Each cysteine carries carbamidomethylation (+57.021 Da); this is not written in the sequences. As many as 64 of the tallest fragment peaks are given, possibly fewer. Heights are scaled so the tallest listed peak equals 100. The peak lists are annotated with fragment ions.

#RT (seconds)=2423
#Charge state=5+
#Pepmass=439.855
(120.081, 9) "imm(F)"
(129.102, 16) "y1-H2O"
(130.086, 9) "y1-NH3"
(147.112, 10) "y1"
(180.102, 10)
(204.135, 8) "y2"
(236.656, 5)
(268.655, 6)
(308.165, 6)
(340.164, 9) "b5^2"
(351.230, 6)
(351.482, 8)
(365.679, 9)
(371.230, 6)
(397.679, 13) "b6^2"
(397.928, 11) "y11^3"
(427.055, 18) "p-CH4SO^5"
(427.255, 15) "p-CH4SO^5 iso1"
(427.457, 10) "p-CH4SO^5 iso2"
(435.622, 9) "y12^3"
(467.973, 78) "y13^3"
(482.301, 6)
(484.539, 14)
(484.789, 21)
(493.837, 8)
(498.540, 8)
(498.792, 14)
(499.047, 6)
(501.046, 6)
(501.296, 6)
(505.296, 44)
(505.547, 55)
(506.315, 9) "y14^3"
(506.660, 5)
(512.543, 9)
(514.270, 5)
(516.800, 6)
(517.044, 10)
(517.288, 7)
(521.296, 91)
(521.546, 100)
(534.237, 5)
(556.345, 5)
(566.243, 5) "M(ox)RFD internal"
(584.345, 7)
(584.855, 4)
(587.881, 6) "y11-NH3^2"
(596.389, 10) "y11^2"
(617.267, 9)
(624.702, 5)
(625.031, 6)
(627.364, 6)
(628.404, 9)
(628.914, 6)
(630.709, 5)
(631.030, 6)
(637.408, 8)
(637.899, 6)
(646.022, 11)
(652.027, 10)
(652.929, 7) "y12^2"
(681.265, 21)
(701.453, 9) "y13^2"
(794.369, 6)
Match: LM(ox)RFDDPLLGPRRVPVLGK
Probability: 90%
Also possible: none found
Mods: oxidation on M2 | Elemental formula: C99H167N29O25S | Monoisotopic mass: 2194.2409 Da | Protein match: Leucine--tRNA ligase, cytoplasmic (LARS1, Q9P2J5) | Position in protein: 1115-1133 | Species: Homo sapiens | Measured neutral mass: 2194.239 Da

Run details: The sample material stems from Homo sapiens. The peptides result from digestion with trypsin. The spectra were recorded with HCD fragmentation.